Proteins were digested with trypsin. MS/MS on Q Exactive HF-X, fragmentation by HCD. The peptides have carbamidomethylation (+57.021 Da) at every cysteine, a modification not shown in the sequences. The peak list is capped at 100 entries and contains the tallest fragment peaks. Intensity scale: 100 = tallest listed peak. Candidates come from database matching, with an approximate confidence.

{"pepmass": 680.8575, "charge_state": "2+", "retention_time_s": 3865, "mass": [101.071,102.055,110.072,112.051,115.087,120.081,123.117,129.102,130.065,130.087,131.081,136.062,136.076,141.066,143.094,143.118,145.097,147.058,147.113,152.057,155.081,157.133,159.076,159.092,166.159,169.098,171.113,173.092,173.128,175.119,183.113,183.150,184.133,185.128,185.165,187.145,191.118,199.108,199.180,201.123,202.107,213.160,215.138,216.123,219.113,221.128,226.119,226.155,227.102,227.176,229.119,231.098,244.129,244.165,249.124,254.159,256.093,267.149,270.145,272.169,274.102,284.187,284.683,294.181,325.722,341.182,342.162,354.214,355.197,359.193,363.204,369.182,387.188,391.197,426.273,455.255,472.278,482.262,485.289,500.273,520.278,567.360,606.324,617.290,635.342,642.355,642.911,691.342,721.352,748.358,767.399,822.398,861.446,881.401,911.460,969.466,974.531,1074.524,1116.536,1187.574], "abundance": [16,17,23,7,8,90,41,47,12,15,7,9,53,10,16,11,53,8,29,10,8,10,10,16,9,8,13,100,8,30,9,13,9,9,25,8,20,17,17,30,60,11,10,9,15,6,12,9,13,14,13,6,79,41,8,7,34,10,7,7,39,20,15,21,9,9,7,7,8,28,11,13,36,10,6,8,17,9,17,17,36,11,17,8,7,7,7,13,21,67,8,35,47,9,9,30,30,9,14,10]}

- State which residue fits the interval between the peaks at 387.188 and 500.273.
  The difference is 113.085, which corresponds to leucine or isoleucine (L/I), residue mass 113.084.

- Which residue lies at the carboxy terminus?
  Lysine [K].

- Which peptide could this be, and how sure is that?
  GTDILLGGNPEFK (99%)

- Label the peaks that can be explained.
  y1 (147.11) | y2 (294.18) | y4 (520.28) | y6 (691.34) | y7 (748.36) | y8 (861.45) | y9 (974.53) | b2 (159.08) | b3 (274.10) | b4 (387.19) | b5 (500.27) | y1-H2O (129.10) | y1-NH3 (130.09) | y5-NH3 (617.29) | b2-H2O (141.07) | b3-H2O (256.09) | b5-H2O (482.26) | a2 (131.08) | a4 (359.19) | a5 (472.28) | E immonium (102.06) | F immonium (120.08)
Likely interfering peptide: TAAFFTDSFQPK [z=2] - b2 (173.09) | b3 (244.13) | y2 (244.17) | b4 (391.20) | y5 (606.32) | y6 (721.35) | y7 (822.40) | y8 (969.47) | y9 (1116.54) | y10 (1187.57)